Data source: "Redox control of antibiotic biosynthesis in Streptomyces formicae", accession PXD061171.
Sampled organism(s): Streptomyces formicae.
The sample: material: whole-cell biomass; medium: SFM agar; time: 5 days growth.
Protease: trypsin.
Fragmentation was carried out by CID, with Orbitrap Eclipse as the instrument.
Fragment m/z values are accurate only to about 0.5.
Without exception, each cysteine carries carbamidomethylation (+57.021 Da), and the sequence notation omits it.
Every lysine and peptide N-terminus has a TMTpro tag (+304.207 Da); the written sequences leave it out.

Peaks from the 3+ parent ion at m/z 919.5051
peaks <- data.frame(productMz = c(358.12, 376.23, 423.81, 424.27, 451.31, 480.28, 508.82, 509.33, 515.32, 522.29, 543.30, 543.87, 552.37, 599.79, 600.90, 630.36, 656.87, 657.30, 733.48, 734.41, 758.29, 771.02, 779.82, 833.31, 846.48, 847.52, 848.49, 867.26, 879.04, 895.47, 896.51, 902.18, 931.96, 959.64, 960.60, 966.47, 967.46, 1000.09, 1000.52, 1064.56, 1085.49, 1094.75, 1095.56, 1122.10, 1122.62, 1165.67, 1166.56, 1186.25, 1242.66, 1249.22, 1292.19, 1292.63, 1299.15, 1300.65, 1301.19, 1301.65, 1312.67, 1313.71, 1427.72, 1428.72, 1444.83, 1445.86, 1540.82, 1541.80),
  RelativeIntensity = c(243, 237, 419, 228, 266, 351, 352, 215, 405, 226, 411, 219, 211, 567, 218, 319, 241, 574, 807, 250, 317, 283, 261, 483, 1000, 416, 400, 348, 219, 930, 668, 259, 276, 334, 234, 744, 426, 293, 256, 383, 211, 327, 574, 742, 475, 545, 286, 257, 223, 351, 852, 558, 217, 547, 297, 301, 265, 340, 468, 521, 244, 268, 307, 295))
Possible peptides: {"AAQSALLGSLLDFAQAHQDQLVR": "near certain"}
Molecular formula: C115[13C]7H199N33[15N]2O37
Error: -0.3 ppm
Explained intensity: 55%
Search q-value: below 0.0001
From protein: Transcriptional regulator, MarR family (KY5_6660, A0A291QJE4)
Residues: 13-35
Organism: Streptomyces formicae
Fragment matches: 515.32 (y4); 630.36 (y5); 758.29 (y6); 895.47 (y7); 966.47 (y8); 1094.75 (y9); 1165.67 (y10); 1312.67 (y11); 657.30 (y11(2+)); 1427.72 (y12); 1540.82 (y13); 376.23 (b1); 733.48 (b5); 846.48 (b6); 959.64 (b7); 1444.83 (b12); 931.96 (b16(2+)); 1000.09 (b17(2+)); 1064.56 (b18(2+)); 1242.66 (b21(2+)); 1292.19 (b22(2+)); 552.37 (b9(2+) or y14(3+)); 771.02 (y13(2+) or y21(3+)); 734.41 (b5 M+1); 847.52 (b6 M+1); 896.51 (y7 M+1); 960.60 (b7 M+1); 967.46 (y8 M+1); 1166.56 (y10 M+1); 1428.72 (y12 M+1); 1445.86 (b12 M+1); 1541.80 (y13 M+1)